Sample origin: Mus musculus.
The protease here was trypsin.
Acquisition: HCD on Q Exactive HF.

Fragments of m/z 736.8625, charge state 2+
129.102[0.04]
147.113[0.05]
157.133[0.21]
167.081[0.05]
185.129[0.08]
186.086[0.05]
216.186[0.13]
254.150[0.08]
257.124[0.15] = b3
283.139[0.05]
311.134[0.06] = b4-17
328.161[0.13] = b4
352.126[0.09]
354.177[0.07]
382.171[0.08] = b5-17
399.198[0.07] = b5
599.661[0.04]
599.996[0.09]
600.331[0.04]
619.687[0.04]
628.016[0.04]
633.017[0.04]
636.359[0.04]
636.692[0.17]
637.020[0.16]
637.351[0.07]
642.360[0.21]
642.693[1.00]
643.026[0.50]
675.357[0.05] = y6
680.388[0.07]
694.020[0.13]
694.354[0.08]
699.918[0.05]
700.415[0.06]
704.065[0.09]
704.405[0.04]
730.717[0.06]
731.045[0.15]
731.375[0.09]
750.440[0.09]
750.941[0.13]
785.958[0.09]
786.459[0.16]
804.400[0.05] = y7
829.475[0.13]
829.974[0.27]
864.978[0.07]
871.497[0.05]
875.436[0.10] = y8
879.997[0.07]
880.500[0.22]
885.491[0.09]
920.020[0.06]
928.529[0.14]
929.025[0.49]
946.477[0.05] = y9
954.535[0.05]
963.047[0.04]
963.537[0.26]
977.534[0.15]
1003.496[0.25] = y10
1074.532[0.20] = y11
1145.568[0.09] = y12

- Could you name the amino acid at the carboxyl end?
  Proline (P)

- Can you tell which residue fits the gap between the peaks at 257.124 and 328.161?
  Taking the difference yields 71.037, in agreement with alanine (A), residue mass 71.037.

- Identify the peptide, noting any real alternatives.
  * AANAAAGAAENAFRAP, 99%

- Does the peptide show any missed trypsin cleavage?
  Cleavage was missed after R14, for a total of 1.

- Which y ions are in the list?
  y6, y7, y8, y9, y10, y11 and y12.

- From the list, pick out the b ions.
  b3, b4 and b5.

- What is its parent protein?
  Secretory carrier-associated membrane protein 3 (Scamp3, O35609), residues 334 to 349; number of other genes with the same peptide: 1.